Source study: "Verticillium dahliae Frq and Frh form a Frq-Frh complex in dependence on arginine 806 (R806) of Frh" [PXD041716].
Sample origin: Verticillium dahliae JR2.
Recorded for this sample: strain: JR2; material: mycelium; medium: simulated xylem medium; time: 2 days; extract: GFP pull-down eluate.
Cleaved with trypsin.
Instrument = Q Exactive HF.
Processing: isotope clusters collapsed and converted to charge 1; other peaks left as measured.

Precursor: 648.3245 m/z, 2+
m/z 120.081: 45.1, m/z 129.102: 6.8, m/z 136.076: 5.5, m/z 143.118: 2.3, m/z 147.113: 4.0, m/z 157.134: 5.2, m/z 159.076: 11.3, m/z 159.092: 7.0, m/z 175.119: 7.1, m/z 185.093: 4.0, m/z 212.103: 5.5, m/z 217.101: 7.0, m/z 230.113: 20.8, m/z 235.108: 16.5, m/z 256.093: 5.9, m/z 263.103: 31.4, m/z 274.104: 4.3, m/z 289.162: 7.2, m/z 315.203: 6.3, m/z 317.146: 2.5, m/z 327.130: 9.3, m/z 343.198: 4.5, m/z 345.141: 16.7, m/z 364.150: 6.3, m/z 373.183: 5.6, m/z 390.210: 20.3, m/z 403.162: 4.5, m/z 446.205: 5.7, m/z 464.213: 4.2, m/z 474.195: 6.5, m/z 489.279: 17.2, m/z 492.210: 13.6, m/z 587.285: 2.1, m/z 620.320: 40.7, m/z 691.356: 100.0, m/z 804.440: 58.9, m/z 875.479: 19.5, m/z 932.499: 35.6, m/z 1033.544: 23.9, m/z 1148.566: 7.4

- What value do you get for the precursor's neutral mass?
  The neutral mass is 1294.634 Da, from (m/z − 1.00728) × 2.

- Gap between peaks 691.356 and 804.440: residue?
  Difference 113.084, in line with leucine or isoleucine (L/I) (residue mass 113.084).

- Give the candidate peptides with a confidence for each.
  FDTGAIAMVTGGR
Confidence: 0.99

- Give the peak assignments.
  120.08	Imm-F
159.08	internal-TG
175.12	y1
212.10	internal-TGA-H2O
230.11	internal-TGA
235.11	a2
256.09	internal-DTG-H2O
263.10	b2
274.10	internal-DTG
289.16	y3
343.20	internal-TGAI
345.14	internal-DTGA
364.15	b3
373.18	y4-NH3
390.21	y4
403.16	b4-H2O
464.21	a5
474.20	b5-H2O
489.28	y5
492.21	b5
587.29	b6-H2O
620.32	y6
691.36	y7
804.44	y8
875.48	y9
932.50	y10
1033.54	y11
1148.57	y12